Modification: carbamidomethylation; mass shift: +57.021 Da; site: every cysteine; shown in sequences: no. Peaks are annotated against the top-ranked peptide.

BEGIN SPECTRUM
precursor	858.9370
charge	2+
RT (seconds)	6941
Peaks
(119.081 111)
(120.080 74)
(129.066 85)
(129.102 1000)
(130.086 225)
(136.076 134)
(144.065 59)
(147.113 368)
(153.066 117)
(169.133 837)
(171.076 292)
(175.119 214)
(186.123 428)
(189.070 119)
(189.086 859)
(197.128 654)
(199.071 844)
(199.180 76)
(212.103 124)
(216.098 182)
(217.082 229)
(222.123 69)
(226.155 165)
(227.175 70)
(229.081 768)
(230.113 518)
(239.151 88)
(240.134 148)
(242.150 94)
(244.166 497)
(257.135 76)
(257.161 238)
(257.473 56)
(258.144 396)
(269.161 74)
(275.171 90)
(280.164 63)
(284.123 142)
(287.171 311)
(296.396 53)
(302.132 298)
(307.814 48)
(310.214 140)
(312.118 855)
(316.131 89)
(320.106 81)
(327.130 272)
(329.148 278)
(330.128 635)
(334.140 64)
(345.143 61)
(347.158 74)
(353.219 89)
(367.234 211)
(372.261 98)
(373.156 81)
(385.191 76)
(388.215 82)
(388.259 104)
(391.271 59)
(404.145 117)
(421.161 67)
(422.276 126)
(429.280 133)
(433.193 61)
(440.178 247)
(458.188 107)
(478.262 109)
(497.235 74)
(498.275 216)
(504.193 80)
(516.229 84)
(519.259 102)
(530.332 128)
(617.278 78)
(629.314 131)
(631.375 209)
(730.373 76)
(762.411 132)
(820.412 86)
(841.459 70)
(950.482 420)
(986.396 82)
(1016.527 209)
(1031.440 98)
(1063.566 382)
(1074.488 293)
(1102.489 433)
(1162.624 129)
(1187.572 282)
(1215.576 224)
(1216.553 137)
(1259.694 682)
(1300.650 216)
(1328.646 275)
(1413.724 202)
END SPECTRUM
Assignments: 129.10 y1-H2O, 312.12 b3-H2O, 229.08 b2, 1259.69 y12, 330.13 b3, 244.17 y2, 950.48 y9, 1063.57 y10, 147.11 y1, 287.17 int. TGK, 302.13 a3, 327.13 int. DTQ-H2O, 440.18 b4-H2O, 130.09 y1-NH3, 498.28 int. PVLGM, 367.23 int. PVLG, 631.38 y6, 226.16 y2-H2O, 310.21 int. PVL, 429.28 y4, 762.41 y7, 629.31 int. PVLGMM, 1162.62 y11, 530.33 y5, 458.19 b4, 372.26 y3, 316.13 int. MTT-H2O, 269.16 int. TGK-H2O, 334.14 int. MTT, 345.14 int. DTQ, 433.19 int. LGMM
ID: [+42.0106]-ADTQPVLGMMTTGKPK - near certain
PTMs: acetylation on the N-terminus; Elemental formula: C73H125N19O24S2; Mass error: +0.5 ppm; Share of listed intensity explained: 43%; Bonds covered: 13 of 15; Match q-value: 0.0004; Protein match: Uncharacterized protein (CHLRE_06g278194v5, A8J907); Protein's organism: Chlamydomonas reinhardtii; Neutral mass: 1715.859 Da

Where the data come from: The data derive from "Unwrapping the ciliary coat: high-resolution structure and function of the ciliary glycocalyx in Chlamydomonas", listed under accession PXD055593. The biological source of the sample is Chlamydomonas reinhardtii. The study characterises the ciliary glycocalyx of Chlamydomonas reinhardtii, whose main component is the mucin-like glycoprotein FMG1B, using cryo-EM, cryo-ET and proteomics, and compares wild type with fmg1b and fmg1a-fmg1b mutants. The runs deposited here are in-source CID LC-MS/MS analyses of isolated cilia from the wild-type strain, used to identify N-glycosites of FMG1B. Recorded for this sample: strain: M32; genotype: wild type; material: isolated cilia. Protein digestion was performed with trypsin. Fragmentation: HCD; instrument: Q Exactive HF.